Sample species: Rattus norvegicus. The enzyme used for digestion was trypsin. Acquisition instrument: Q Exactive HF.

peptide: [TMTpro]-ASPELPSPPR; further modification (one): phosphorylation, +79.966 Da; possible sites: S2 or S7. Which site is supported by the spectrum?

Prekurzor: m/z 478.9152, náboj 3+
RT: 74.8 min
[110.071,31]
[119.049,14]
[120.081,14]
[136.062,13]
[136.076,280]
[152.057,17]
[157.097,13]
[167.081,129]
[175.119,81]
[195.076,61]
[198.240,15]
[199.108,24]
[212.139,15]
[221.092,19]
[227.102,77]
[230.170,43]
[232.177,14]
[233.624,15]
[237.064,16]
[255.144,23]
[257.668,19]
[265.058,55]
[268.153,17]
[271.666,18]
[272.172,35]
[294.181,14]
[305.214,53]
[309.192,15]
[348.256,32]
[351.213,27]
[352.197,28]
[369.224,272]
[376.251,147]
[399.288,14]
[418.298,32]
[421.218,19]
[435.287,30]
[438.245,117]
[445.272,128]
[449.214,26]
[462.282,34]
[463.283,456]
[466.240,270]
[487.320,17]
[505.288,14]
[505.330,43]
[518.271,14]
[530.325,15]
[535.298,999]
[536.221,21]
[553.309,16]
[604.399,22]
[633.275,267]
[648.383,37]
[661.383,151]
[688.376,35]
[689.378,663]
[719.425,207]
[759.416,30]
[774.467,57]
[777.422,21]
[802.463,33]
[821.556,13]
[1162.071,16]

The modification is placed on S7, which gives [TMTpro]-ASPELPS[Phospho]PPR. It is S7, and not S2, that fits b2 at 463.283, y5 at 633.275 and b4 at 689.378.

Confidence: 99%
Fragment ions:
* 175.12 = y1
* 272.17 = y2
* 369.22 = y3
* 536.22 = y4
* 633.28 = y5
* 376.25 = b1
* 463.28 = b2
* 689.38 = b4
* 802.46 = b5
* 255.14 = y2-17
* 351.21 = y3-18
* 352.20 = y3-17
* 438.25 = y4-98
* 535.30 = y5-98
* 268.15 = y5-98^2+
* 648.38 = y6-98
* 777.42 = y7-98
* 445.27 = b2-18
* 348.26 = a1
* 435.29 = a2
* 661.38 = a4
* 774.47 = a5
* 199.11 = int(PE-28)
* 227.10 = int(PE)
* 237.06 = int(PS[Phospho]-28)
* 265.06 = int(PS[Phospho])
* 305.21 = cleaved tag